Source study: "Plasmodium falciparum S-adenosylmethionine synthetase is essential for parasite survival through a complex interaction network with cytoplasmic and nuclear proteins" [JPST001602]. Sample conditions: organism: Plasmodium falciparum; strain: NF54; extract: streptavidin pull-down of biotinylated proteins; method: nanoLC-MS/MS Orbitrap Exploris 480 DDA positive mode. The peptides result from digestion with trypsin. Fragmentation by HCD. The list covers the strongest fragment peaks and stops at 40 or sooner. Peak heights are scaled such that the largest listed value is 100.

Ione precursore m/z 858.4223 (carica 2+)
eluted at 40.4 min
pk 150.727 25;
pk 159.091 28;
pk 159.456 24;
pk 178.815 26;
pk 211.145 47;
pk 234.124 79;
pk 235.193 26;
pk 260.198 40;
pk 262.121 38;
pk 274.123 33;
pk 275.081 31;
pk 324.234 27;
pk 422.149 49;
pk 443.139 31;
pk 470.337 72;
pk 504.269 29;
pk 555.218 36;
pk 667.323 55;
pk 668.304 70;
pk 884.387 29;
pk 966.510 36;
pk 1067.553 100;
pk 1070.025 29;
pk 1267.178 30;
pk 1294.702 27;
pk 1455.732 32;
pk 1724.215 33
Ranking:
1) NFC[Carbamidomethyl]NITSLVYDIEK (prob. 90%)
Formula: C76H118N18O25S
Calculated monoisotopic mass: 1714.8236 Da
Fragment annotation: a2 234.124; b2 262.121; b3 422.149; y4 504.269; y5 667.323; y8 966.510; y9 1067.553; y11 1294.702